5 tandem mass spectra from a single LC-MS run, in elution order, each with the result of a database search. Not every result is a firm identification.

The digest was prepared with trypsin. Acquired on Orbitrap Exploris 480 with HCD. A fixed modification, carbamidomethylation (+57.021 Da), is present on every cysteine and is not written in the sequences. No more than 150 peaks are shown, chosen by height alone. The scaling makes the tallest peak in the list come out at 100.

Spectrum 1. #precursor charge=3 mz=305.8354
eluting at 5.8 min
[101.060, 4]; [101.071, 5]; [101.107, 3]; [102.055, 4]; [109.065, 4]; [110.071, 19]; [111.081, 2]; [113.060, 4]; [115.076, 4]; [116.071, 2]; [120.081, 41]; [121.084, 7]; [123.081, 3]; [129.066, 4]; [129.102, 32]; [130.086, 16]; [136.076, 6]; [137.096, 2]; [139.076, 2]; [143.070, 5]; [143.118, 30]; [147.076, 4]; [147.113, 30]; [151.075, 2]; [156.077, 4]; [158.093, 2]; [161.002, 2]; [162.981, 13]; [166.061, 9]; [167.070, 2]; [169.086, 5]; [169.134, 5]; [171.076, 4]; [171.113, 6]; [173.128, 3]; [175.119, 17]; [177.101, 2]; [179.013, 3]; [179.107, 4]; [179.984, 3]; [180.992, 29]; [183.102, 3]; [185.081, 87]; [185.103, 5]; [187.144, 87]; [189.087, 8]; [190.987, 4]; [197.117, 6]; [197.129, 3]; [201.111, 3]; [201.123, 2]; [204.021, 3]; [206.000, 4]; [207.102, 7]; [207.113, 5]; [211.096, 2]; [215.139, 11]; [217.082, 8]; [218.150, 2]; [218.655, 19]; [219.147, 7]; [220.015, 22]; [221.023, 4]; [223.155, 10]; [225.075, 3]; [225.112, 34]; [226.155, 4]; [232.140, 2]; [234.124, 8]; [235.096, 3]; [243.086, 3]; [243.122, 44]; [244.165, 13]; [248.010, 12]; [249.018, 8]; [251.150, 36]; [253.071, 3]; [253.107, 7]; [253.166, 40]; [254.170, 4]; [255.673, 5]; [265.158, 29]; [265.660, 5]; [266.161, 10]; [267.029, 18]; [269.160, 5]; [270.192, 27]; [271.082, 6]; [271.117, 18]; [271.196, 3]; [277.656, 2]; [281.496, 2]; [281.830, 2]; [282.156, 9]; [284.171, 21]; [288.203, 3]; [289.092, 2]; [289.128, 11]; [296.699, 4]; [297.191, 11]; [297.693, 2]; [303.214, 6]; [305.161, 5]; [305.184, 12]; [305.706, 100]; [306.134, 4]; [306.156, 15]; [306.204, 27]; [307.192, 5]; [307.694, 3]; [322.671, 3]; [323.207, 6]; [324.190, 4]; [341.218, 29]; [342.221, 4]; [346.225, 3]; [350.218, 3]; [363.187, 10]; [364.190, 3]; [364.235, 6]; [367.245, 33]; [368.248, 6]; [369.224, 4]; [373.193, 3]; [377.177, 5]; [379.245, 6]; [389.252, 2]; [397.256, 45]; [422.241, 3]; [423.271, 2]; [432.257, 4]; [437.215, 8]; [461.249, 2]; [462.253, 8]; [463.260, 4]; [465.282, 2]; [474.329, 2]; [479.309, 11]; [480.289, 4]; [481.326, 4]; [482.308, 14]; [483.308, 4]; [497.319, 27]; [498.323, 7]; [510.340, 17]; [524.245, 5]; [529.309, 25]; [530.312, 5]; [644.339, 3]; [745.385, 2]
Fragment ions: 143.118: a2 | 265.158: y4++ | 529.309: y4 | 175.119: y1 | 244.165: a3 | 282.156: y7+++ | 303.214: y2 | 171.113: b2 | 265.660: y4++ M+1 | 530.312: y4 M+1 | 432.257: y3 | 102.055: Imm-E | 373.193: y6++ | 644.339: y5 | 322.671: y5++ | 101.107: Imm-K | 745.385: y6 | 158.093: y1-NH3
Peptide: AVTDPEKR [fair, 80%]; other [speculative, 20%]
Measured neutral mass: 914.484 Da

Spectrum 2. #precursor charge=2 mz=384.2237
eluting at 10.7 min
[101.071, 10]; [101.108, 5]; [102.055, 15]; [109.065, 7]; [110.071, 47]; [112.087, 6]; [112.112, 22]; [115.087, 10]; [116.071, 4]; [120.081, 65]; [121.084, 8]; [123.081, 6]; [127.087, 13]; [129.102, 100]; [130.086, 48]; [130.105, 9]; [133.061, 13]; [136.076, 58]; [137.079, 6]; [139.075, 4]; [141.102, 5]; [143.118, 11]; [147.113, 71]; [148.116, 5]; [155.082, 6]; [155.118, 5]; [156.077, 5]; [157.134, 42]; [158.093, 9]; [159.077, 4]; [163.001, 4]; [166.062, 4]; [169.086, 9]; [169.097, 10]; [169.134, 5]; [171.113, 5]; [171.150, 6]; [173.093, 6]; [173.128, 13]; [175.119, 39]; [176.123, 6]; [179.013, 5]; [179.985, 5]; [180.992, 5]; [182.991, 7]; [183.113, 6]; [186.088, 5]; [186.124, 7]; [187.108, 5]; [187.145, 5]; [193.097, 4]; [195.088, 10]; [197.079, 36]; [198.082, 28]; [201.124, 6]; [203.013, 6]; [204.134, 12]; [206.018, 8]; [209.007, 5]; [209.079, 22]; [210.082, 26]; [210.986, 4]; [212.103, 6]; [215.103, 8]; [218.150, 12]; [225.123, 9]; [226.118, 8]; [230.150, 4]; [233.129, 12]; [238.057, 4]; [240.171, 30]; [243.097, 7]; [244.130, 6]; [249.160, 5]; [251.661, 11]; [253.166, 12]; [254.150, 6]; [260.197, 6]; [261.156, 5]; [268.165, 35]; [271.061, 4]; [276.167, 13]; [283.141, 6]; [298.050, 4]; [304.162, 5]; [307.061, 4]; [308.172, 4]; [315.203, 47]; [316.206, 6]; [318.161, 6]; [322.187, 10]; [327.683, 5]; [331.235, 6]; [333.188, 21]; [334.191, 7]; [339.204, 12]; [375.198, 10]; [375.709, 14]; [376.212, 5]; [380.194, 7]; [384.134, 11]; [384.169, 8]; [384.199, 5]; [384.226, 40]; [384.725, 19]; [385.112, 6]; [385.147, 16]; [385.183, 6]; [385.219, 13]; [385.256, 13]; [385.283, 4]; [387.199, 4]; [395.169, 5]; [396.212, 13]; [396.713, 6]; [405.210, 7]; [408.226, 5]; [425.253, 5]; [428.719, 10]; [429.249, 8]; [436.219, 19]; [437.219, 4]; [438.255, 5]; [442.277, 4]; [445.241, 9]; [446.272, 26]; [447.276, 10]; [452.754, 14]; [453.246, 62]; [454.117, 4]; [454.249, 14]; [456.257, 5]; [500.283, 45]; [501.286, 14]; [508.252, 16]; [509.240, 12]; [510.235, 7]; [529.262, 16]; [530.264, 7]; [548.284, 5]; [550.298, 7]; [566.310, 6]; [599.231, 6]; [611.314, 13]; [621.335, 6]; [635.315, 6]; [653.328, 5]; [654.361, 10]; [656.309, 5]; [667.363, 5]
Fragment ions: none made
Peptide: no peptide assigned
Measured neutral mass: 766.433 Da

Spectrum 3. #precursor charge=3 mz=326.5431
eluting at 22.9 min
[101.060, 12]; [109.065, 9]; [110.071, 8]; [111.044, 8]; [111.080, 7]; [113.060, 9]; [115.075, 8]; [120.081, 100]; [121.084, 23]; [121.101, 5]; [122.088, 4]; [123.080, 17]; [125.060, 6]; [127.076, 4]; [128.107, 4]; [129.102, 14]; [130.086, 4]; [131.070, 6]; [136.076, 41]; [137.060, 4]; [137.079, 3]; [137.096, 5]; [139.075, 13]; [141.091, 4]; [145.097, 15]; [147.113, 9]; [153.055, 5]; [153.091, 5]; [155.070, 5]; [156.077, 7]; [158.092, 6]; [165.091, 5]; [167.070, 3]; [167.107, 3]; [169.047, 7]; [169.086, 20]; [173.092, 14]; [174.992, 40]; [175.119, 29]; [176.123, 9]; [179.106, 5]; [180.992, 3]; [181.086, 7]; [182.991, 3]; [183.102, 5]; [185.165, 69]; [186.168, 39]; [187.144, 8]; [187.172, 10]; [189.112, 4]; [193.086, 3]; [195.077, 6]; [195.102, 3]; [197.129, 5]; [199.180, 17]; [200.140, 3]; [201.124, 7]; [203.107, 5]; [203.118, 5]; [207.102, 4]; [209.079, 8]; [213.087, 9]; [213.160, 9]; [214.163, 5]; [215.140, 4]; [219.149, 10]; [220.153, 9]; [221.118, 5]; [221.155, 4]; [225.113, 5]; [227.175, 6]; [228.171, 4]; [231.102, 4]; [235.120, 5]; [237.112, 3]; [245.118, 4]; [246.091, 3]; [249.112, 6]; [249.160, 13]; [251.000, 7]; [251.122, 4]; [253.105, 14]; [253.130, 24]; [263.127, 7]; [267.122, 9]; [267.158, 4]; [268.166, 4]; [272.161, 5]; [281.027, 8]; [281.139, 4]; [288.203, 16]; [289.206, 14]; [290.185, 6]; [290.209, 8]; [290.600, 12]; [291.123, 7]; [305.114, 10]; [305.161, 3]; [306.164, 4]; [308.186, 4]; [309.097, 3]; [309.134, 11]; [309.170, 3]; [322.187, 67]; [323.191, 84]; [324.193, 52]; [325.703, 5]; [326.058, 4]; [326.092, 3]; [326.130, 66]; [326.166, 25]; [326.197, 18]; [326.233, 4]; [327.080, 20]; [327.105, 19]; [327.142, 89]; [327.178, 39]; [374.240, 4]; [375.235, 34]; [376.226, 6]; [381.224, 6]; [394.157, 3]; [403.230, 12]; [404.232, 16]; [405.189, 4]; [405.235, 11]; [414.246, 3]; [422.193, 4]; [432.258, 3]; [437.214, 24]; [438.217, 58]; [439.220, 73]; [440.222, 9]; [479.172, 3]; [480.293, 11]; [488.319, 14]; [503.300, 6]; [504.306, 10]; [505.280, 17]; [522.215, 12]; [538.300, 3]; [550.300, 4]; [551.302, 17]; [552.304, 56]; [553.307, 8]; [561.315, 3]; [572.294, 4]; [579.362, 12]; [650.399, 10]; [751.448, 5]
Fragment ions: 253.130: y2 | 199.180: a2 | 579.362: y5 | 480.293: y4 | 650.399: y6 | 110.071: Imm-H | 156.077: y1 | 376.226: y7++ | 381.224: y3 | 227.175: b2 | 290.185: y5++ | 235.120: y2-H2O | 751.448: y7
Peptide: LITAVVKPH [good, 90%]
Modified residues: none; Mass error: +0.5 ppm; Bonds covered: 7 of 8; Measured neutral mass: 976.607 Da; Cleavage: one end was not made by the enzyme

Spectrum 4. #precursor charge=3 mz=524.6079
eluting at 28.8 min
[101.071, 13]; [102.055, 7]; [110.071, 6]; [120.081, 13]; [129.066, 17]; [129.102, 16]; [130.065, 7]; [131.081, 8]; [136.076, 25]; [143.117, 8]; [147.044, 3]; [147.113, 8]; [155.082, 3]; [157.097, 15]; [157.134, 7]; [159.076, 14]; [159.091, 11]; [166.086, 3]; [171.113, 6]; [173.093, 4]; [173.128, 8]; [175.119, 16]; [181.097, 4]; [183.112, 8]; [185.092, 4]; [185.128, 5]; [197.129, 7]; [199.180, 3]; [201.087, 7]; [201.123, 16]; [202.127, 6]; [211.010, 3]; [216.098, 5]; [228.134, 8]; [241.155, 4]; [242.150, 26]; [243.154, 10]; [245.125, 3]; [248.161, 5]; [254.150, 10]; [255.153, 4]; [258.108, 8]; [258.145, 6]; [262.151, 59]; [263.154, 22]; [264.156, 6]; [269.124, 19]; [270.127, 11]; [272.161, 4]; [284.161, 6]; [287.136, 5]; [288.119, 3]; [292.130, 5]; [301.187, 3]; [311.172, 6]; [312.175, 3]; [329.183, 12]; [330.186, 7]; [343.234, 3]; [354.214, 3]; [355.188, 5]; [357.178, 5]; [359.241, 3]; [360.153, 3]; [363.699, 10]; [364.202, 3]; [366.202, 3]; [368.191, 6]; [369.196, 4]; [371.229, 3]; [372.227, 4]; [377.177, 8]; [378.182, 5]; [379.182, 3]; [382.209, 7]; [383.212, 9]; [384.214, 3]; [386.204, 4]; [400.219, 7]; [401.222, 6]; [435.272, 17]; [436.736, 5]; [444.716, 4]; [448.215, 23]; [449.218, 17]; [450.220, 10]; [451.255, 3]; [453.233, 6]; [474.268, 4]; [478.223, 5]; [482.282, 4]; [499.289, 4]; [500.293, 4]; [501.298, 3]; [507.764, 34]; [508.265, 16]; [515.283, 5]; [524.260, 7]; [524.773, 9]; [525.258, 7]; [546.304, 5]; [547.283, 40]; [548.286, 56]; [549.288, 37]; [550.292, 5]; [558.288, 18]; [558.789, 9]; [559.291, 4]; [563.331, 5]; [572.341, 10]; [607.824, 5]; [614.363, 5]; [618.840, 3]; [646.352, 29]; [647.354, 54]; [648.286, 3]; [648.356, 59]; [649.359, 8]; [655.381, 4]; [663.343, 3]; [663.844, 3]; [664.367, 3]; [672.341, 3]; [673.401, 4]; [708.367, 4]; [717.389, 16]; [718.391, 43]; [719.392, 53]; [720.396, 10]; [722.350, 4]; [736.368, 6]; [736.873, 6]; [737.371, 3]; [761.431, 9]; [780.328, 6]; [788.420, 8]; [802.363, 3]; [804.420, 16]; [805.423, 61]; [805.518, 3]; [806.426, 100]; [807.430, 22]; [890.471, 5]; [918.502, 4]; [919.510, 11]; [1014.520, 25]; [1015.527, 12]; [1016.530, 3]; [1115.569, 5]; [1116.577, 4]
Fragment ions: 507.764: y9++ | 1014.520: y9 | 558.288: y10++ | 175.119: y1 | 508.265: y9++ M+1 | 129.102: a2 | 157.097: b2 | 1015.527: y9 M+1 | 329.183: a4 | 558.789: y10++ M+1 | 228.134: b3 | 788.420: y7 | 102.055: Imm-E | 736.368: y14++ | 736.873: y14++ M+1 | 357.178: b4 | 607.824: y11++ | 1115.569: y10 | 559.291: y10++ M+2 | 673.401: y6 | 1116.577: y10 M+1 | 655.381: y6-H2O | 474.268: y4 | 386.204: y7-NH3++ | 1016.530: y9 M+2 | 737.371: y14++ M+2 | 672.341: y12++ | 663.844: b13++ M+1 | 663.343: b13++ | 359.241: y3
Peptide: VGAEVTPEDAKDLAR isolated at M+1 [good, 90%]
Modified residues: none; Bonds covered: 12 of 14; Measured neutral mass: 1570.802 Da (M+1 peak)

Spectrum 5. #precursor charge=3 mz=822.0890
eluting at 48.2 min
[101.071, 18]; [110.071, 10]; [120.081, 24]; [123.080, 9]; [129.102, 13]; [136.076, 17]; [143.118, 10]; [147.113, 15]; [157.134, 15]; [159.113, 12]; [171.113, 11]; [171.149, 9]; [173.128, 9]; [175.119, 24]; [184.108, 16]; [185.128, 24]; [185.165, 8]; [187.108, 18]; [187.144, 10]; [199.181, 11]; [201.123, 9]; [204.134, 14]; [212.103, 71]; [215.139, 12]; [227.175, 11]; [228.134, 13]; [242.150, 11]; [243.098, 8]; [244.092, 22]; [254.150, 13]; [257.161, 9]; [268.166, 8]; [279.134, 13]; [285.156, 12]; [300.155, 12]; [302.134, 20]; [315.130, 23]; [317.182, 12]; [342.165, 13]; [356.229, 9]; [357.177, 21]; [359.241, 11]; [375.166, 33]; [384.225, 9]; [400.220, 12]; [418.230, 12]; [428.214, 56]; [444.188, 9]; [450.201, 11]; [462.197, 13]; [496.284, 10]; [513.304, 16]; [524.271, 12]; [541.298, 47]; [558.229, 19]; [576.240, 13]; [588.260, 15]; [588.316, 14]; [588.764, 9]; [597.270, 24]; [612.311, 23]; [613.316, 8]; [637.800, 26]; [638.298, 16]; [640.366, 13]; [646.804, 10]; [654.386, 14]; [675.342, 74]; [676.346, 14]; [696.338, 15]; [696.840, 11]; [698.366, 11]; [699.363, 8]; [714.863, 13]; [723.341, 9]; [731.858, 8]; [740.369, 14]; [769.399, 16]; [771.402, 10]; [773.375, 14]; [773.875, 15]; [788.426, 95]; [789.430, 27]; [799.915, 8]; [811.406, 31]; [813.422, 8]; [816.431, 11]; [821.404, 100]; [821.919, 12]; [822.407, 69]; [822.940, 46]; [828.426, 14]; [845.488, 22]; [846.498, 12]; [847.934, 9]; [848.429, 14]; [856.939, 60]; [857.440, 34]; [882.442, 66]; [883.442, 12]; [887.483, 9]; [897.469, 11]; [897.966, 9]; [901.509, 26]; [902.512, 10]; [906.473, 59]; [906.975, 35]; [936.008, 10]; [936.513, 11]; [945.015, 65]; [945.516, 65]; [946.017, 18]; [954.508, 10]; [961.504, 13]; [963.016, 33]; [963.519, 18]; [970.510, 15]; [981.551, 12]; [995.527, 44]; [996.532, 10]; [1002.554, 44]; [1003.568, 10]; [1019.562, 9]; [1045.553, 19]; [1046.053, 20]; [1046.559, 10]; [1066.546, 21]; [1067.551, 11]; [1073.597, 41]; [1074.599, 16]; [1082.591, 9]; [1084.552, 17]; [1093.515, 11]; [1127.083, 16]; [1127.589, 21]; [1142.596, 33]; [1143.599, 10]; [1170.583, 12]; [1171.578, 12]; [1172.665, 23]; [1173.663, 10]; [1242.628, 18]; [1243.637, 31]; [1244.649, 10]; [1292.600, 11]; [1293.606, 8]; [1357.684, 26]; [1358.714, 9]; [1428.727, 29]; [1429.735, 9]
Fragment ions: 788.426: y7 | 675.342: y6 | 212.103: b2 | 945.015: y19++ | 945.516: y19++ M+1 | 1002.554: y9 | 1073.597: y10 | 375.166: b3 | 789.430: y7 M+1 | 901.509: y8 | 637.800: b13-H2O++ | 597.270: b12++ | 175.119: y1 | 1172.665: y11 | 1127.589: y22++ M+1 | 1046.053: y21++ M+1 | 558.229: b5-H2O | 1045.553: y21++ | 946.017: y19++ M+2 | 136.076: Imm-Y | 184.108: a2 | 1074.599: y10 M+1 | 638.298: b13-H2O++ M+1 | 1127.083: y22++ | 696.338: b14++ | 588.260: b12-H2O++ | 773.875: b16-H2O++ M+1 | 773.375: b16-H2O++ | 676.346: y6 M+1 | 462.197: b4 | 576.240: b5 | 300.155: internal-DAL | 359.241: y3 | 1292.600: b13 | 696.840: b14++ M+1 | 936.513: y19-H2O++ M+1 | 1173.663: y11 M+1 | 902.512: y8 M+1 | 646.804: b13++ | 936.008: y19-H2O++ | 1046.559: y21++ M+2 | 110.071: Imm-H | 771.402: y7-NH3 | 723.341: b15-NH3++ | 588.764: b12-H2O++ M+1 | 444.188: b4-H2O | 887.483: y18-H2O++ | 731.858: b15++ | 1293.606: b13 M+1
Peptide: (+26)-ANYSNPPAHGASVVATILSNDALR [good, 90%]
Modified residues: an acetaldehyde adduct on the N-terminus; Mass error: -2.2 ppm; Bonds covered: 13 of 23; Measured neutral mass: 2463.245 Da